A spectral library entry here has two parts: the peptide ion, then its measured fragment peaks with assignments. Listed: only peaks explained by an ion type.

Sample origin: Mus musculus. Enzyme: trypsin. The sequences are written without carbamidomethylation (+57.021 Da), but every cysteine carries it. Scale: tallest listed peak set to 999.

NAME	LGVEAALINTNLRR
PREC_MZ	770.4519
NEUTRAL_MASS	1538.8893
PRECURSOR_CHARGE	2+
m/e	norm. int.	ion
129.102	360	GV-CO internal
157.097	158	GV internal
171.112	152	b(2)
175.119	791	y(1)
185.128	120	AL internal
270.181	614	b(3)
286.139	151	GVE internal
341.218	420	LIN internal
541.295	238	b(6)
571.343	453	y(10)++
635.870	129	y(11)++
654.384	134	b(7)
713.912	161	y(13)++
756.414	319	y(6)-NH3
761.447	406	precursor-H2O++
761.939	999	precursor-NH3++
773.438	123	y(6)
869.494	268	y(7)-NH3
886.522	119	y(7)
982.581	286	y(8)-NH3
1053.618	239	y(9)-NH3
1124.651	171	y(10)-NH3
1253.682	128	y(11)-NH3
1365.781	248	b(13)
END
Probability: 0.99